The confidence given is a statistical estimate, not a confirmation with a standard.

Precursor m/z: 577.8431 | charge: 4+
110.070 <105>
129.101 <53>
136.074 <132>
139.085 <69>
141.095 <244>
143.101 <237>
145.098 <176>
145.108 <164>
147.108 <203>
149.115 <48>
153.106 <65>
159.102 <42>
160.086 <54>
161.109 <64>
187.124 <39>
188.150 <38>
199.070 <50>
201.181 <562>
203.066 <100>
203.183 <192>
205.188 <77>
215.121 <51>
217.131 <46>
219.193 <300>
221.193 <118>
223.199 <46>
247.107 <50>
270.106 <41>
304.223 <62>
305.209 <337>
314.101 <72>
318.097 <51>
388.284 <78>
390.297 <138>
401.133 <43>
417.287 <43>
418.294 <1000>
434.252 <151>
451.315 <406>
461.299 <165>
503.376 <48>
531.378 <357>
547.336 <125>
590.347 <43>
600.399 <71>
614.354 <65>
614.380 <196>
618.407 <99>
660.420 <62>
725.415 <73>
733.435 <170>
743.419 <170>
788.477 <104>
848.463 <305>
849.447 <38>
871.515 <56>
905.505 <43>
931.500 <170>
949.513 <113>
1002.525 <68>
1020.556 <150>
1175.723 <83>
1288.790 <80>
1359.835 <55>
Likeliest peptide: (itraq8)-ILSDDTALK(itraq8)EYK(itraq8)
Match confidence: 0.99
Modifications: an iTRAQ 8-plex tag on the N-terminus, an iTRAQ 8-plex tag on K9 and an iTRAQ 8-plex tag on K12 | Chemical formula: C83[13C]21H174N23[15N]3O31 | Calculated mass: 2307.3454 Da | Matched intensity: 50% | Cleavages seen: 11 of 11 | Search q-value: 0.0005 | Source protein: UV excision repair protein RAD23 homolog B (Rad23b, P54728) | Precursor neutral mass: 2307.343 Da
Peak assignments:
* 136.074 = imm(Y)
* 203.066 = SD internal
* 305.209 = whole tag
* 390.297 = a1+
* 418.294 = b1+
* 451.315 = y1+
* 503.376 = a2+
* 531.378 = b2+
* 600.399 = b3-H2O+
* 614.380 = y2+
* 618.407 = b3+
* 725.415 = y3-H2O+
* 733.435 = b4+
* 743.419 = y3+
* 848.463 = b5+
* 931.500 = b6-H2O+
* 949.513 = b6+
* 1002.525 = b7-H2O+
* 1020.556 = b7+
* 1175.723 = y4+
* 1288.790 = y5+
* 1359.835 = y6+

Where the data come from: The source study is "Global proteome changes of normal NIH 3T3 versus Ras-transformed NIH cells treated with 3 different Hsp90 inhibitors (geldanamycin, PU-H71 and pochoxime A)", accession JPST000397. This sample is of Mus musculus origin. The sample: material: cultured fibroblast cells; time: 24 h treatment; medium: DMEM with 10% fetal bovine serum; mixed in run: normal NIH-3T3 and Ras-transformed NIH-3T3 cells treated with vehicle (DMSO), geldanamycin, PU-H71 or pochoxime A. The protease used was trypsin. The data come from TripleTOF 5600.